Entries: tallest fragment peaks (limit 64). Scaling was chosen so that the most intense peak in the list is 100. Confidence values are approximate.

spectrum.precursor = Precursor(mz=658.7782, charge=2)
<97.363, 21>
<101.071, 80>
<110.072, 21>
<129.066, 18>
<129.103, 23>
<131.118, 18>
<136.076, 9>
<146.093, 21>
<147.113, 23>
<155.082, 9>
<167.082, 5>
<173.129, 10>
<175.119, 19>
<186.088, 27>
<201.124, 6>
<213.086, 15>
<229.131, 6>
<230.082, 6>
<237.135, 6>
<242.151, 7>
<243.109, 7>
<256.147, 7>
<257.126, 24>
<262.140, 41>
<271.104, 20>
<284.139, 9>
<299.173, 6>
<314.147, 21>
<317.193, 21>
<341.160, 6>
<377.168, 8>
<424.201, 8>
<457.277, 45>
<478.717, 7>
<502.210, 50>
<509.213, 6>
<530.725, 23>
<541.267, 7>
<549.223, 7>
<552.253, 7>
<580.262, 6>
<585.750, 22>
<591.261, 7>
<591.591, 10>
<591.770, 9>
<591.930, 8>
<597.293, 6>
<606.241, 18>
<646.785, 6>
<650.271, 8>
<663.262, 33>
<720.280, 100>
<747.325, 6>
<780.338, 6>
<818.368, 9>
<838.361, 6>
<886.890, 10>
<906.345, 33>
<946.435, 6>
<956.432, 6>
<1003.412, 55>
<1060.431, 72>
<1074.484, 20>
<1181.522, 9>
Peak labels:
- y1, 147.113
- y2, 262.140
- y3, 377.168
- y5, 549.223
- y6, 606.241
- y7, 663.262
- y8, 720.280
- y9, 906.345
- y10, 1003.412
- y10++, 502.210
- y11, 1060.431
- y11++, 530.725
- b2, 129.066
- b3, 257.126
- b4, 314.147
- y1-H2O, 129.103
- y12-H2O++, 585.750
- b6-NH3, 580.262
- a2, 101.071
- a3, 229.131
- precursor-NH3++, 650.271
- int. GP, 155.082
- int. GQ, 186.088
- int. GQG, 243.109
- int. PW-CO, 256.147
- int. PW, 284.139
- int. GPW, 341.160
Proposed peptides:
1) AGQGPWGGGGDDDK, confident, 99%
PTMs: none
Precursor error: -0.8 ppm
Matched intensity: 64%
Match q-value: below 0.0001
Measured neutral mass: 1315.542 Da
Likely interfering peptide: VTPDSYQPEHAGEEDAAR, charge 3, m/z 657.96; its peaks: y1 175.119, b2 201.124, y3 317.193, y7 747.325, y8 818.368, y11 1181.522

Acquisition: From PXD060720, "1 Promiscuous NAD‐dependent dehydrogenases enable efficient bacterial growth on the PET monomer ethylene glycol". Organism of origin: Paracoccus denitrificans SD1. Experimental condition: material: cells. Cleaved with trypsin. Tandem mass spectra were obtained on Orbitrap Exploris 480 by means of HCD fragmentation.